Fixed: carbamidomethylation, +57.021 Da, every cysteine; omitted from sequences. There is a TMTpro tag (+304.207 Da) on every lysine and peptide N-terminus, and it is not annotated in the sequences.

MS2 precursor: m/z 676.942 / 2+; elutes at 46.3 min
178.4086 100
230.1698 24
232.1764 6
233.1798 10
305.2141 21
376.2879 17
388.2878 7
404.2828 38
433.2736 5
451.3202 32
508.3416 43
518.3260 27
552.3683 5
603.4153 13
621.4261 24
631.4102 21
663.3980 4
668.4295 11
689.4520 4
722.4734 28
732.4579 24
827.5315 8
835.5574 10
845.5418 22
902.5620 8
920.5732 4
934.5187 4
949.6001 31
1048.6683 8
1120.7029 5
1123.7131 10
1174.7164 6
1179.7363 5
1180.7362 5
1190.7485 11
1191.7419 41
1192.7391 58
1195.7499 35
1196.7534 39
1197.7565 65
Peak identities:
451.3202: y1 +K
508.3416: y2 +G
621.4261: y3 +L
722.4734: y4 +T
835.5574: y5 +I
949.6001: y6 +N
404.2828: b1 +V
518.3260: b2 +N
631.4102: b3 +I
732.4579: b4 +T
845.5418: b5 +L
902.5620: b6 +G
827.5315: b5-18
376.2879: a1
603.4153: a3
668.4295: precursor-17(2+)
305.2141: tag ion
Top candidate: VNITLGK
Certainty: 0.99
Formula: C49[13C]14H111N11[15N]4O16
Calculated mass: 1351.8684 Da
Matched intensity: 45%
Cleavages seen: 6 of 6
Species: Homo sapiens
Termini: one end was not made by the enzyme

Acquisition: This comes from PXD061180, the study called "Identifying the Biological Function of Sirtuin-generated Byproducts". The sample comes from Homo sapiens. Sample conditions: strain: HCT116; material: cell lysate; extract: soluble fraction after 48-58 °C heat gradient; multiplexed treatments: water control, O-acetyl-ADP-ribose, ADP-ribose, nicotinamide, NAD, AMP (1 mM each). Proteolysis: trypsin. The spectra come from Orbitrap Fusion Lumos, and fragmentation was by HCD.